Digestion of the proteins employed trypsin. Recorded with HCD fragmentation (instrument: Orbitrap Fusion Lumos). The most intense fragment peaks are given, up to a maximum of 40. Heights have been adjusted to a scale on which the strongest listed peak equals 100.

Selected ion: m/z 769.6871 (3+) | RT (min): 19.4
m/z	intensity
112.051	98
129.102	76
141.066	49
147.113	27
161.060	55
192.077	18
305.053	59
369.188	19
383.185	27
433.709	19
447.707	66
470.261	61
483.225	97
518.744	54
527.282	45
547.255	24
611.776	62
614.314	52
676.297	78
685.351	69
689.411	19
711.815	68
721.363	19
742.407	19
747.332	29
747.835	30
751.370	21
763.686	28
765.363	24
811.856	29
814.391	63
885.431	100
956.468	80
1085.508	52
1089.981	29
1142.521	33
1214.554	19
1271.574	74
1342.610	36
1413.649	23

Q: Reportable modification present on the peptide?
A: No, none to report.

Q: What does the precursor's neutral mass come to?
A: It is 2306.039 Da, since (m/z − 1.00728) × 3 gives that value.

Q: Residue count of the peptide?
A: It has 23 residues.

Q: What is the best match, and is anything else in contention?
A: KNQEAGHEAAGEEAAEASGPPEK, probability 0.99

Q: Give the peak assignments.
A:
147.11,y1
470.26,y4
527.28,y5
614.31,y6
685.35,y7
814.39,y8
885.43,y9
956.47,y10
1085.51,y11
1214.55,y12
1271.57,y13
1342.61,y14
1413.65,y15
1089.98,y22++
765.36,b7
383.19,b7++
447.71,b8++
483.23,b9++
518.74,b10++
547.26,b11++
611.78,b12++
676.30,b13++
711.82,b14++
747.33,b15++
811.86,b16++
129.10,y1-H2O
763.69,precursor-H2O+++
747.84,b15++ isotope

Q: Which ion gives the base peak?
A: m/z 885.431 is identified as y9, representing the last 9 residues (AEASGPPEK), charge 1+.

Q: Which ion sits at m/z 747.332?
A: m/z 747.332 is b15++: the first 15 residues (KNQEAGHEAAGEEAA), charge 2+.

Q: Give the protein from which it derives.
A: Cell growth-regulating nucleolar protein (Lyar, Q08288), residues 222 to 244.